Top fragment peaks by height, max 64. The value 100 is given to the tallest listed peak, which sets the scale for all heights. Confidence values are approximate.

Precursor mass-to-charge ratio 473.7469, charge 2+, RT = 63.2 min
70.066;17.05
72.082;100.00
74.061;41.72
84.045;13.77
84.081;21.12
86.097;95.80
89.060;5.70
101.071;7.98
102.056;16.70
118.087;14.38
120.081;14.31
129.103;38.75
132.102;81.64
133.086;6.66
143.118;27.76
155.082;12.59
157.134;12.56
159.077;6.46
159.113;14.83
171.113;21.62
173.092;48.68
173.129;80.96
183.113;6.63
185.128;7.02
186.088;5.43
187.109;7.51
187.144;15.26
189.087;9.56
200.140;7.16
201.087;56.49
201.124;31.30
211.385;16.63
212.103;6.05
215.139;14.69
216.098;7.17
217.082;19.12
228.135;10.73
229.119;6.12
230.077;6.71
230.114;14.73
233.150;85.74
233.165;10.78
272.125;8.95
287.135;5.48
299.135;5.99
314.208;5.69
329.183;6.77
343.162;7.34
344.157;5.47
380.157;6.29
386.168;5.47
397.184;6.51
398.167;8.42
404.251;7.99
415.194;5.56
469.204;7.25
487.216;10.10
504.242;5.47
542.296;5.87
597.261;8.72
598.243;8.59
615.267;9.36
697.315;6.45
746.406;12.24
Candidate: AEANTQVTL
Conf.: firm
Modifications: none; Theoretical neutral mass: 945.4767 Da; Precursor error: +2.7 ppm; Protein match: OTU domain-containing protein 3 (OTUD3, Q5T2D3); Species: Homo sapiens; Precursor neutral mass: 945.479 Da
Annotated peaks:
70.066;17.05 (n/a)
72.082;100.00 (immonium V)
74.061;41.72 (immonium T)
84.045;13.77 (immonium E-H2O)
84.081;21.12 (n/a)
86.097;95.80 (immonium L/I)
89.060;5.70 (n/a)
101.071;7.98 (immonium Q)
102.056;16.70 (immonium E)
118.087;14.38 (n/a)
120.081;14.31 (n/a)
129.103;38.75 (n/a)
132.102;81.64 (y1)
133.086;6.66 (n/a)
143.118;27.76 (n/a)
155.082;12.59 (n/a)
157.134;12.56 (n/a)
159.077;6.46 (n/a)
159.113;14.83 (n/a)
171.113;21.62 (n/a)
173.092;48.68 (a2)
173.129;80.96 (int. VT-CO)
183.113;6.63 (int. VT-H2O)
185.128;7.02 (n/a)
186.088;5.43 (int. AN)
187.109;7.51 (n/a)
187.144;15.26 (n/a)
189.087;9.56 (n/a)
200.140;7.16 (int. QV-CO)
201.087;56.49 (b2)
201.124;31.30 (int. VT)
211.385;16.63 (n/a)
212.103;6.05 (int. TQ-H2O)
215.139;14.69 (y2-H2O)
216.098;7.17 (int. NT)
217.082;19.12 (n/a)
228.135;10.73 (int. QV)
229.119;6.12 (n/a)
230.077;6.71 (n/a)
230.114;14.73 (int. TQ)
233.150;85.74 (y2)
233.165;10.78 (n/a)
272.125;8.95 (b3)
287.135;5.48 (int. ANT)
299.135;5.99 (n/a)
314.208;5.69 (y3-H2O)
329.183;6.77 (int. TQV)
343.162;7.34 (n/a)
344.157;5.47 (int. NTQ)
380.157;6.29 (n/a)
386.168;5.47 (b4)
397.184;6.51 (n/a)
398.167;8.42 (n/a)
404.251;7.99 (n/a)
415.194;5.56 (int. ANTQ)
469.204;7.25 (b5-H2O)
487.216;10.10 (b5)
504.242;5.47 (n/a)
542.296;5.87 (n/a)
597.261;8.72 (b6-H2O)
598.243;8.59 (b6-NH3)
615.267;9.36 (n/a)
697.315;6.45 (b7-NH3)
746.406;12.24 (y7)

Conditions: Species sampled: Homo sapiens. Experimental condition: strain: HAP1; material: cultured cells; extract: HLA class I immunopeptides (W6/32 immunoprecipitation). No protease was added before measurement. The measurements used Q Exactive HF as the mass spectrometer and HCD for fragmentation.